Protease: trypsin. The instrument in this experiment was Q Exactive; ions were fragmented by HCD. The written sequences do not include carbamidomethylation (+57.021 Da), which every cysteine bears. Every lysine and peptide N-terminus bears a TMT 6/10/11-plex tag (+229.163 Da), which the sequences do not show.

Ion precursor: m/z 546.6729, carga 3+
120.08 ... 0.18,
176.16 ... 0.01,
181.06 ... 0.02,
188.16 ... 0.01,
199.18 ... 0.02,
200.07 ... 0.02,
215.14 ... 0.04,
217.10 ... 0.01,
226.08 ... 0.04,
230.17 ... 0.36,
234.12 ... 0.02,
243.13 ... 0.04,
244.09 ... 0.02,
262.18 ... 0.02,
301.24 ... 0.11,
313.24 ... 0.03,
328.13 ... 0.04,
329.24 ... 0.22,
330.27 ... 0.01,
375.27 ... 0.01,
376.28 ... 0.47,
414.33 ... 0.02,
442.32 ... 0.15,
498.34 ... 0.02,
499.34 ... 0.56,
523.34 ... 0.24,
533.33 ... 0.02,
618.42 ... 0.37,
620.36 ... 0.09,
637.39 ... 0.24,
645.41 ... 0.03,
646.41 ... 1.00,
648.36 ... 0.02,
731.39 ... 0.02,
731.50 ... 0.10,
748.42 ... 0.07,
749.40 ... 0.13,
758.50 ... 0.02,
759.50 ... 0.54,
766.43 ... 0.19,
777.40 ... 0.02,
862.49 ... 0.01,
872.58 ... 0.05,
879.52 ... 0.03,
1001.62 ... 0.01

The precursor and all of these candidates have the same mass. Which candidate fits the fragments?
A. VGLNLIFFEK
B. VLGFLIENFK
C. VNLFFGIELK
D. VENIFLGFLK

B (VLGFLIENFK).

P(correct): 99%
Peak labels:
120.08,imm(F)
215.14,internal IE-CO
226.08,internal EN-H2O
230.17,tag ion
243.13,internal IE
244.09,internal EN
262.18,y2 2+
301.24,a1
329.24,b1
376.28,y1
414.33,a2
442.32,b2
499.34,b3
523.34,y2
618.42,a4
620.36,y3-NH3
637.39,y3
646.41,b4
731.50,a5
748.42,y4-H2O
749.40,y4-NH3
759.50,b5
766.43,y4
862.49,y5-NH3
872.58,b6
879.52,y5
1001.62,b7